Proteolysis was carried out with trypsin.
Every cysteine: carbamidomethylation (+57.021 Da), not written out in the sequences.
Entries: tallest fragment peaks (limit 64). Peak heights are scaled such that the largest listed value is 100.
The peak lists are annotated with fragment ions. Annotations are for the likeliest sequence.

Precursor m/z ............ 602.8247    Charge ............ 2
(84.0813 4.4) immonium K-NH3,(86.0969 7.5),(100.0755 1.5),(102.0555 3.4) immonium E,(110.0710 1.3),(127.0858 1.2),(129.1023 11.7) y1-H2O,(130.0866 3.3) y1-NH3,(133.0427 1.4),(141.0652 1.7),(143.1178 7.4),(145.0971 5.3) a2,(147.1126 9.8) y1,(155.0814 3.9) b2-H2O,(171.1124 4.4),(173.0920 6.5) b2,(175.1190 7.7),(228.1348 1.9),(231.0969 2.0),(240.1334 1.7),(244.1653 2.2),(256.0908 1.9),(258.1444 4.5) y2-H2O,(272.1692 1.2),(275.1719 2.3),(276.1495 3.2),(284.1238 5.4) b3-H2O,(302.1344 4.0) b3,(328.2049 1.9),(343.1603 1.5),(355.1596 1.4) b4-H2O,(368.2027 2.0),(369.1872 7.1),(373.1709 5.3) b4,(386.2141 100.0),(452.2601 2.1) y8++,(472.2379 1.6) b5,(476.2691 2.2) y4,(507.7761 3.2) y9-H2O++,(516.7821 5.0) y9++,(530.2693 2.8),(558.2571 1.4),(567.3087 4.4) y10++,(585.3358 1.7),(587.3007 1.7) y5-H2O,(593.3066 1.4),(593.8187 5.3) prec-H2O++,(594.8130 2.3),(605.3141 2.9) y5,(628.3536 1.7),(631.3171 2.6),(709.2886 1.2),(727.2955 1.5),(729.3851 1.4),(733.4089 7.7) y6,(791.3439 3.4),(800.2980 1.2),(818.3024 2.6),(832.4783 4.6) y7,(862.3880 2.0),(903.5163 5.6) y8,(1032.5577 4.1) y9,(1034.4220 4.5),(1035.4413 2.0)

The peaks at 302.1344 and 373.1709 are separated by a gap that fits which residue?
Gap of 71.0365 observed, consistent with residue mass 71.0371 for alanine (A).

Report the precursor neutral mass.
It is 1203.635 Da, since (m/z − 1.00728) × 2 gives that value.

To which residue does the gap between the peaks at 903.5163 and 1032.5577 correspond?
The difference is 129.0414, which corresponds to glutamate (E), residue mass 129.0426.

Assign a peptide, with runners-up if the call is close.
- ATEAVKETVEK 99%

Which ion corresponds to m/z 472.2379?
mz=472.2379; ion=b5; description=the first 5 residues (ATEAV), charge 1+

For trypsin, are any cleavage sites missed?
Missed after K6; count 1.